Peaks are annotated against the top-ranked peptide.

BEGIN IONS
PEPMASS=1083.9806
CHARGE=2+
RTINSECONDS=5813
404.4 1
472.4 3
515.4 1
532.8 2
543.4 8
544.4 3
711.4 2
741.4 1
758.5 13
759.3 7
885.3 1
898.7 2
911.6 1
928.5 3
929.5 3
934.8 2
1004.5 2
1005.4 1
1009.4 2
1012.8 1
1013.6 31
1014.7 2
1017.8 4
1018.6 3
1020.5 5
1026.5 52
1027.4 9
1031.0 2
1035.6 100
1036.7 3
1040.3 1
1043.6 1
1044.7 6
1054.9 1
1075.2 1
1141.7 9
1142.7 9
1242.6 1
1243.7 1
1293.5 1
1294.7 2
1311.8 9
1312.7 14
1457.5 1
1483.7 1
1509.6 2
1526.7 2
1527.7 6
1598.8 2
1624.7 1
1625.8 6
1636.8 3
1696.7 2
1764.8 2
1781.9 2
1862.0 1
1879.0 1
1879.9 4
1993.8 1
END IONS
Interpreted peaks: 758.5: y6 | 1026.5: y8 | 1527.7: y12 | 472.4: b2 | 543.4: b3 | 1141.7: b8 | 928.5: y8-H3PO4 | 1043.6: y9-H3PO4 | 1509.6: y12-H2O | 1526.7: y13-H3PO4 | 1311.8: b10-H3PO4 | 544.4: b3 iso1 | 759.3: y6 iso1 | 1027.4: y8 iso1
Best hit: (tmt)-ELAPAWEDTS(ph)PEQDNR (confidence 98%)
PTMs: a TMT 6/10/11-plex tag on the N-terminus and phosphorylation on S10
Chemical formula: C86[13C]4H137N23[15N]O36P
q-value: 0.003
Protein: Microtubule-associated protein 1A (MAP1A, P78559)
Residues: 1666-1681
Species: Homo sapiens
Neutral mass: 2165.947 Da

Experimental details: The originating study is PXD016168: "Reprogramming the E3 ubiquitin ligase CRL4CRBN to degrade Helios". Organism of origin: Homo sapiens. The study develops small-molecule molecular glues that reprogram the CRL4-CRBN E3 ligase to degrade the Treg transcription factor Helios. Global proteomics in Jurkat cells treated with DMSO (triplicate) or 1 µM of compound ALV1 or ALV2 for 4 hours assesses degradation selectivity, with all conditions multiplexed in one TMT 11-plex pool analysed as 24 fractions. The protease here was trypsin. Fragmentation by CID; spectra measured on Orbitrap Fusion Lumos. Expect fragment mass errors of up to 0.5 m/z.